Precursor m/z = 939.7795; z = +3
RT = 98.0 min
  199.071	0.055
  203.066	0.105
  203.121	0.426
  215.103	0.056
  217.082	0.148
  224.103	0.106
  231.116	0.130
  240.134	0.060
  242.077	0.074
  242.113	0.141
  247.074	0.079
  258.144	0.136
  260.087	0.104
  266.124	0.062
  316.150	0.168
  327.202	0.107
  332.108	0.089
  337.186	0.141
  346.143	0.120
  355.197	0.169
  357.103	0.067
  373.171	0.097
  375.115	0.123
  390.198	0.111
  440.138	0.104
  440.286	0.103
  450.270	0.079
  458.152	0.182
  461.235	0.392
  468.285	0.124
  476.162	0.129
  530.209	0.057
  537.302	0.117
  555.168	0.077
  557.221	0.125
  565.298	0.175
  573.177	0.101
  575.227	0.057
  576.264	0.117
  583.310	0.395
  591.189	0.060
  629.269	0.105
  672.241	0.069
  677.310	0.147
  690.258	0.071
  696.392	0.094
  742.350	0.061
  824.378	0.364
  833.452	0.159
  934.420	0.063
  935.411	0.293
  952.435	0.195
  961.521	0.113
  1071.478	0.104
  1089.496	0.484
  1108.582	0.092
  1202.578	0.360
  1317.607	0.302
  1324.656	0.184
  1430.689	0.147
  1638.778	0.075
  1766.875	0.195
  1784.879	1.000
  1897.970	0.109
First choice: VMDSGDTDVLPGSLLDIHQFTDANEK
Confidence in the match: secure, 99%
PTMs: none | Calculated mass: 2816.3175 Da | Precursor error: -0.3 ppm | Bonds covered: 14 of 25 | Source protein: DNA-directed RNA polymerase subunit beta' (rpoC, A0A0B6AHY8) | Location: 1080-1105 | Taxon: Priestia megaterium | Precursor neutral mass: 2816.317 Da | Residues the ladder does not order: V1-M2, S4-V9, P11-L14, N24-K26
Matched peaks:
  199.071	0.055 [int. DT-H2O]
  203.066	0.105 [int. DS]
  203.121	0.426 [a2]
  215.103	0.056 [int. DV]
  217.082	0.148 [int. DT]
  224.103	0.106 [int. PGS-H2O]
  231.116	0.130 [b2]
  240.134	0.060 [n/a]
  242.077	0.074 [int. DSG-H2O]
  242.113	0.141 [int. PGS]
  247.074	0.079 [int. MD]
  258.144	0.136 [y2-H2O]
  260.087	0.104 [int. DSG]
  266.124	0.062 [int. HQ]
  316.150	0.168 [int. TDV]
  327.202	0.107 [n/a]
  332.108	0.089 [int. DTD]
  337.186	0.141 [n/a]
  346.143	0.120 [b3]
  355.197	0.169 [int. LPGS]
  357.103	0.067 [n/a]
  373.171	0.097 [y3-NH3]
  375.115	0.123 [int. DSGD]
  390.198	0.111 [y3]
  440.138	0.104 [n/a]
  440.286	0.103 [n/a]
  450.270	0.079 [n/a]
  458.152	0.182 [n/a]
  461.235	0.392 [y4]
  468.285	0.124 [int. PGSLL]
  476.162	0.129 [n/a]
  530.209	0.057 [n/a]
  537.302	0.117 [n/a]
  555.168	0.077 [n/a]
  557.221	0.125 [n/a]
  565.298	0.175 [n/a]
  573.177	0.101 [n/a]
  575.227	0.057 [n/a]
  576.264	0.117 [y5]
  583.310	0.395 [int. PGSLLD]
  591.189	0.060 [n/a]
  629.269	0.105 [n/a]
  672.241	0.069 [n/a]
  677.310	0.147 [y6]
  690.258	0.071 [n/a]
  696.392	0.094 [n/a]
  742.350	0.061 [n/a]
  824.378	0.364 [y7]
  833.452	0.159 [n/a]
  934.420	0.063 [y8-H2O]
  935.411	0.293 [y8-NH3]
  952.435	0.195 [y8]
  961.521	0.113 [n/a]
  1071.478	0.104 [y9-H2O]
  1089.496	0.484 [y9]
  1108.582	0.092 [n/a]
  1202.578	0.360 [y10]
  1317.607	0.302 [y11]
  1324.656	0.184 [n/a]
  1430.689	0.147 [y12]
  1638.778	0.075 [n/a]
  1766.875	0.195 [y16-H2O]
  1784.879	1.000 [y16]
  1897.970	0.109 [y17]

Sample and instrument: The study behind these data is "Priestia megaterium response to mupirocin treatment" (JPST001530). Sample origin: Priestia megaterium NBRC 15308 = ATCC 14581. Experimental condition: strain: NBRC 15308 (ATCC 14581). Proteolysis was carried out with trypsin. MS used: Q Exactive.